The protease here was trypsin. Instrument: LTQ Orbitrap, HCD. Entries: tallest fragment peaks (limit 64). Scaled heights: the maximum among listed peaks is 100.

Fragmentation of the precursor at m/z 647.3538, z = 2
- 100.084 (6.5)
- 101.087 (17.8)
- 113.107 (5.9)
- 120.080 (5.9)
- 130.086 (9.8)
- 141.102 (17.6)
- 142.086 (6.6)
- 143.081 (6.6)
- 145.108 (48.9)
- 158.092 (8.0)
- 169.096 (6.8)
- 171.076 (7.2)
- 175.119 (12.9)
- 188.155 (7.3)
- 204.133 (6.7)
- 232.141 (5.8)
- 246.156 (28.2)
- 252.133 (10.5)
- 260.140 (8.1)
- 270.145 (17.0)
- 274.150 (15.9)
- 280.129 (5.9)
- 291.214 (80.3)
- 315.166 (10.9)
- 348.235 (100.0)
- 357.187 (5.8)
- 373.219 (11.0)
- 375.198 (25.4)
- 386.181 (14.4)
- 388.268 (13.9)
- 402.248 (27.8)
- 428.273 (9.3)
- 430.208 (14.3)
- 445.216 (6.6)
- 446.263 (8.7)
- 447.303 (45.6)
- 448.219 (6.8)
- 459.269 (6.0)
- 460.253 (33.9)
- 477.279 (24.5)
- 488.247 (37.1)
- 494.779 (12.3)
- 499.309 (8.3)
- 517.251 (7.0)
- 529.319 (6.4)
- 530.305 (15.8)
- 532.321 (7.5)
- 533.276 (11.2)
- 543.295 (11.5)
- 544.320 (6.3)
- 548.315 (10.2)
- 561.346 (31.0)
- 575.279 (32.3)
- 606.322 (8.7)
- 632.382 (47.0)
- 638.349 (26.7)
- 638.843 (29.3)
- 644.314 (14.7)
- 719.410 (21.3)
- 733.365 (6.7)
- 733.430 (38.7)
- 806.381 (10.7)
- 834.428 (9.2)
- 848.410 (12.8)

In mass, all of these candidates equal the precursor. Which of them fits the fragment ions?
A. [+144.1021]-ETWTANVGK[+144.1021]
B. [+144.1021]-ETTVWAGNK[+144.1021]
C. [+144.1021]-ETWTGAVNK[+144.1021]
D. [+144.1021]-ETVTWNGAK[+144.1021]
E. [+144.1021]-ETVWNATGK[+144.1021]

Answer: A
Matched b and y ion counts: 10 for A, 4 for B, 6 for C, 4 for D and 5 for E.

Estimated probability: 99%
Identified fragments:
ion	m/z
tag ion	145.108
a1	246.156
b1	274.150
y1	291.214
y2	348.235
b2-H2O	357.187
b2	375.198
y3	447.303
y7²⁺	460.253
y4-NH3	544.320
y4	561.346
y5	632.382
precursor-H2O²⁺	638.349
precursor-NH3²⁺	638.843
b4-H2O	644.314
b5	733.365
y6	733.430